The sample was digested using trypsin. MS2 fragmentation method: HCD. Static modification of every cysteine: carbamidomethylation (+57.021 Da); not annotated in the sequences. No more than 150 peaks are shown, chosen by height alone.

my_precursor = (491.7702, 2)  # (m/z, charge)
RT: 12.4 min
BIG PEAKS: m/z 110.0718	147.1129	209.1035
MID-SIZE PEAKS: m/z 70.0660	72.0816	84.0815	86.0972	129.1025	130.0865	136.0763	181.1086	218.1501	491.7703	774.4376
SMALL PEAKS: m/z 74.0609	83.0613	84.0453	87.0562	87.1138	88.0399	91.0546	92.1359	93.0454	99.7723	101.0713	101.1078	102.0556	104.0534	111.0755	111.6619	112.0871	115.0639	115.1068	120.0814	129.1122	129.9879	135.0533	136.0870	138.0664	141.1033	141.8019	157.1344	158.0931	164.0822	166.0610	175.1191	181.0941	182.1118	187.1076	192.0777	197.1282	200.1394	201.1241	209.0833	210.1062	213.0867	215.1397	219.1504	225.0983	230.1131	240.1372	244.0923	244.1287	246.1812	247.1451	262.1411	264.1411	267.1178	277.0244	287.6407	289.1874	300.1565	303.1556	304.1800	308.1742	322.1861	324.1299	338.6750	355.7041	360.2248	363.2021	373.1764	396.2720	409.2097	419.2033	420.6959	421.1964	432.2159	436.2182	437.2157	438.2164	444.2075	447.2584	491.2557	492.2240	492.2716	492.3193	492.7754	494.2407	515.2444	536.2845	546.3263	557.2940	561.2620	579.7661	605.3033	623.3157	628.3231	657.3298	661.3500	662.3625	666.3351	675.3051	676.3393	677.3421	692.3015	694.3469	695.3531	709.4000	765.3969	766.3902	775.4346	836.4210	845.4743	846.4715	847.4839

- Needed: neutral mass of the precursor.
  (m/z − 1.00728) × 2 = 981.526 Da.

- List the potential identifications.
  HAIDVSAAAK (prob. 0.99)

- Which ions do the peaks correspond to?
  immonium V (72.0816), immonium K-NH3 (84.0815), immonium L/I (86.0972), immonium D (88.0399), immonium K (101.1078), immonium H (110.0718), immonium H isotope (111.0755), y1-H2O (129.1025), y1-NH3 (130.0865), y1 (147.1129), a2 (181.1086), a2 isotope (182.1118), internal VS (187.1076), y2-H2O (200.1394), y2-NH3 (201.1241), b2 (209.1035), b2 isotope (210.1062), y2 (218.1501), internal SAA (230.1131), y3 (289.1874), internal AID (300.1565), b6-H2O^2+ (303.1556), b3-H2O (304.1800), b3 (322.1861), b7-H2O^2+ (338.6750), y4 (360.2248), b4-H2O (419.2033), b4 (437.2157), b4 isotope (438.2164), y5 (447.2584), precursor^2+ (491.7703), precursor^2+ isotope (492.2716), b5 (536.2845), y6 (546.3263), b6-H2O (605.3033), b6 (623.3157), y7 (661.3500), b7-H2O (676.3393), b7-H2O isotope (677.3421), b7 (694.3469), b7 isotope (695.3531), b8 (765.3969), y8 (774.4376), y8 isotope (775.4346), b9 (836.4210), y9 (845.4743), y9 isotope (846.4715)

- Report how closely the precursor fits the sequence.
  The calculated m/z equals 491.7694; accordingly, the error equals +1.5 ppm.